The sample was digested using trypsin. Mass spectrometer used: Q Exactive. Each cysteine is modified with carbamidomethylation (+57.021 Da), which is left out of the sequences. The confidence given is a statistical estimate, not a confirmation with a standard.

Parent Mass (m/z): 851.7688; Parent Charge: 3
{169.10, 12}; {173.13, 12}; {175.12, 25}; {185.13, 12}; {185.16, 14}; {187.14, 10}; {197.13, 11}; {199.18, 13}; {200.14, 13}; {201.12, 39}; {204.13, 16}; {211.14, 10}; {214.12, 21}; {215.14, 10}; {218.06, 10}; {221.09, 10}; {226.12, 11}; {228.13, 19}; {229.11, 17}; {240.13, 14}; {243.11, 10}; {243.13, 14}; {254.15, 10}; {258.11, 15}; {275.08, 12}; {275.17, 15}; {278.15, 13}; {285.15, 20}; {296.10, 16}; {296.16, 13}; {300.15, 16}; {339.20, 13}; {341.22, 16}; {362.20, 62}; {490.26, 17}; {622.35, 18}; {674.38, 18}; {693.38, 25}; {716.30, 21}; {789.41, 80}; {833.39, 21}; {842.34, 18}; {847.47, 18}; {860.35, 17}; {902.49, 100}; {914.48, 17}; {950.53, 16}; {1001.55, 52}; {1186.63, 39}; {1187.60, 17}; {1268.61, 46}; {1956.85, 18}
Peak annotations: no ion series assigned
Best match: unidentified
Neutral mass: 2552.285 Da